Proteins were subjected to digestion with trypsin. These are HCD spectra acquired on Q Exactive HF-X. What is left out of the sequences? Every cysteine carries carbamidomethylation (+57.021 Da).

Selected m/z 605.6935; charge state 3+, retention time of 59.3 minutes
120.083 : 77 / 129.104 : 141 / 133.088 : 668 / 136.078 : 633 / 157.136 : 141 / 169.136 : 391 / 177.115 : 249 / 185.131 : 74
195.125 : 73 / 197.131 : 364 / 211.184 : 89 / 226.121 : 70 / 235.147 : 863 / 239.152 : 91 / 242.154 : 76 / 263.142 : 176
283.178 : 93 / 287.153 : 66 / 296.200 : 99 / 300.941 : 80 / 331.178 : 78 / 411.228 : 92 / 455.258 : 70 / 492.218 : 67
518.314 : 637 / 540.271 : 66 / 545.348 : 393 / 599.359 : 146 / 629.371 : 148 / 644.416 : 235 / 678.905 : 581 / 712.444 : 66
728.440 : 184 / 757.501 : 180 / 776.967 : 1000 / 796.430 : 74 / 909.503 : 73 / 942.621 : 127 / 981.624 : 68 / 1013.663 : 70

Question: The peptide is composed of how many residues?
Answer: The peptide is 17 residues long.

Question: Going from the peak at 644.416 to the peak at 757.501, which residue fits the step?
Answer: Here the gap is 113.085, a match for leucine or isoleucine (L/I) with its residue mass of 113.084.

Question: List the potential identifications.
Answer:
1. YVPVVDEAGKLVGIVTR (confidence 99%)

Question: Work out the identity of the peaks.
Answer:
776.97 → y(15)++
235.15 → a(2)
518.31 → y(15)+++
136.08 → immonium Y
678.91 → y(13)++
545.35 → y(5)
169.14 → VP-CO internal
197.13 → VP internal
644.42 → y(6)
728.44 → y(14)++
757.50 → y(7)
263.14 → b(2)
629.37 → y(12)++
942.62 → y(9)
296.20 → VPV internal
411.23 → PVVD internal
1013.66 → y(10)
540.27 → PVVDE internal